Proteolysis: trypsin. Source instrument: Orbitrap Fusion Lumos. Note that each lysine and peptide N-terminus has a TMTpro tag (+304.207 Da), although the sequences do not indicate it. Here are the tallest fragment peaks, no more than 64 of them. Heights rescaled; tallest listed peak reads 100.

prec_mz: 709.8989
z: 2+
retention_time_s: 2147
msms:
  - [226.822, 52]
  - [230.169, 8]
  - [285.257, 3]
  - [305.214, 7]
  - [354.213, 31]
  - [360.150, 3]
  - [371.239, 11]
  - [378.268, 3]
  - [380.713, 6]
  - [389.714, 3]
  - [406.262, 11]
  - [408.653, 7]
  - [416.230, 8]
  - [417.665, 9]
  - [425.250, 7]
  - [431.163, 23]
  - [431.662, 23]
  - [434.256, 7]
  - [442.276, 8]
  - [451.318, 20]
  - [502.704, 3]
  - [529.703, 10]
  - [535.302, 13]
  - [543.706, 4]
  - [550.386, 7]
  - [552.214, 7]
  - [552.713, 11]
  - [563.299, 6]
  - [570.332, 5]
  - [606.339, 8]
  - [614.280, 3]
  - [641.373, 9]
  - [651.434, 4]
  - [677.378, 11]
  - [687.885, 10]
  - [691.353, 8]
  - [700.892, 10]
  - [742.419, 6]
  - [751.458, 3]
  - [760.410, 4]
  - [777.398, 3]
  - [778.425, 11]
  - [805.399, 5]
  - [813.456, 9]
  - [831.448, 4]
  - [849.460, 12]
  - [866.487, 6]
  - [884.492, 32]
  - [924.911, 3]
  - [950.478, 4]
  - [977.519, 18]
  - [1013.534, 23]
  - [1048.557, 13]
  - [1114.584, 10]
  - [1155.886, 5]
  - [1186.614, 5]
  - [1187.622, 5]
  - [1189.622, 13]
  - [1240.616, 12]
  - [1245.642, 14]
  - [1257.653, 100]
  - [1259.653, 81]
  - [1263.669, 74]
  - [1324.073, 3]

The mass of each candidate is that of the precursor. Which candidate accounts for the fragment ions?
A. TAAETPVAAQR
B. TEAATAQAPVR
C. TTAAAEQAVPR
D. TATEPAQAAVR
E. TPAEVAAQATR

The answer is TEAATAQAPVR, option B.

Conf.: confident, 99%
Annotated peaks: 884.49 [y9], 354.21 [y3-NH3], 1013.53 [y10], 977.52 [b7], 535.30 [b2], 1048.56 [b8], 849.46 [b6], 406.26 [b1], 677.38 [b4], 371.24 [y3], 778.43 [b5], 700.89 [precursor-H2O 2+], 813.46 [y8], 641.37 [y6], 442.28 [y4], 606.34 [b3], 305.21 [whole tag], 425.25 [y4-NH3], 742.42 [y7], 866.49 [y9-H2O], 570.33 [y5], 760.41 [b5-H2O], 831.45 [b6-H2O], 378.27 [a1]